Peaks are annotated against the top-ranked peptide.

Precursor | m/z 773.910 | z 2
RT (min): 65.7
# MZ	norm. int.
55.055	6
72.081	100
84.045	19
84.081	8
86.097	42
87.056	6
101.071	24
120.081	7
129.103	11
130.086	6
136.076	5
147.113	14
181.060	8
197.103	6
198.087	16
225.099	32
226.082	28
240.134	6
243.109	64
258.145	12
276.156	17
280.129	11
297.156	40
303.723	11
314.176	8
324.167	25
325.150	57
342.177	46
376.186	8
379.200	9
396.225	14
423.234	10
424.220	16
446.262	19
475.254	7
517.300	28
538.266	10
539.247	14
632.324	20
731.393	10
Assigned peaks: Imm-V 72.081; b2 243.109; b3-NH3 325.150; b3 342.177; Imm-L/I 86.097; b2-H2O 225.099; b2-NH3 226.082; y5 517.300; b3-H2O 324.167; a1 101.071; y6 632.324; y4 446.262; Imm-E-H2O 84.045; y2 276.156; b4-NH3 424.220; b5-NH3 539.247; y1 147.113; y2-H2O 258.145; y1-H2O 129.103; b5-H2O 538.266; b4-H2O 423.234; y7 731.393; Imm-K-NH3 84.081; int. DFL 376.186; Imm-F 120.081; int. VDFL 475.254; Imm-N 87.056; y1-NH3 130.086
Leading candidate: QNVVDFLVDAGIEK
Certainty: confident
Mods: none | Calculated mass: 1545.8039 Da | Cleavages seen: 8 of 13 | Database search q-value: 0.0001 | Source protein: Tyrosine--tRNA ligase (tyrS, A0A3F3HG44) | Residues: 348-361 | Organism: Fructobacillus tropaeoli | Measured neutral mass: 1545.805 Da

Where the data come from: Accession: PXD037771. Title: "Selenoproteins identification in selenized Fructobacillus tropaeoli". The sample was sourced from Fructobacillus tropaeoli. Sample details: strain: CRL 2034; material: cell-free extract; medium: MRSf; time: 24 h growth; extract: size-exclusion chromatography selenium peak fraction, trypsin digest. Digest: trypsin. Measured on Q Exactive HF (HCD).